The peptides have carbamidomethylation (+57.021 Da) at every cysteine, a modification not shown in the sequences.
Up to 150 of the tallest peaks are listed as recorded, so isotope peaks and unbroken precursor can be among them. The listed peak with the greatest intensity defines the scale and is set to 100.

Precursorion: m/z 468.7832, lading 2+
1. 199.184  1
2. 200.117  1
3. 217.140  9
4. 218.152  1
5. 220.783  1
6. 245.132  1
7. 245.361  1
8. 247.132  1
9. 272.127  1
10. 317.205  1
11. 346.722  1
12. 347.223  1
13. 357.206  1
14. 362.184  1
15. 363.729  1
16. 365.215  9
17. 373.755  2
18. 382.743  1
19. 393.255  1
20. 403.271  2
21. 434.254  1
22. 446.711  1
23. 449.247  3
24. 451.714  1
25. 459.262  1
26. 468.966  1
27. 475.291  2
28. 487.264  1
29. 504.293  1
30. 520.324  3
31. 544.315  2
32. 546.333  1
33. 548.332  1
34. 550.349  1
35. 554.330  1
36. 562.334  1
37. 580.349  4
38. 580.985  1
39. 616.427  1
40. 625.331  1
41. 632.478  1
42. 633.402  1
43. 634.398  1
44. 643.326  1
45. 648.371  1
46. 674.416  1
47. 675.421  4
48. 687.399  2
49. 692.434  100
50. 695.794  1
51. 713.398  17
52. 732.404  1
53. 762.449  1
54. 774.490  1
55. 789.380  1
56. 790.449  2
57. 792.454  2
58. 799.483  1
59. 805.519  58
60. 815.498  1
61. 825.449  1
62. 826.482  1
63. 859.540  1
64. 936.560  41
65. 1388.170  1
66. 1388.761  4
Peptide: MLKFLAK[+86.0368]
Certainty: 0.50
Runners-up: MLK[+86.0368]FLAK [0.20]
The fragments leave the site open.
Observed mass: 935.552 Da
Fragment assignments, assuming the first: 217.140 -> a2, 245.132 -> b2, 346.722 -> y5++, 546.333 -> y4-H2O, 687.399 -> b6-NH3, 692.434 -> y5, 805.519 -> y6, 936.560 -> precursor

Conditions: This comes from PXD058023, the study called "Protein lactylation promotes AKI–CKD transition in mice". The sample originates from Mus musculus. Sample details: material: kidney. Proteins were proteolysed with trypsin. Acquisition instrument: timsTOF Pro. Charge deconvolution was applied to those fragments whose charge was readable.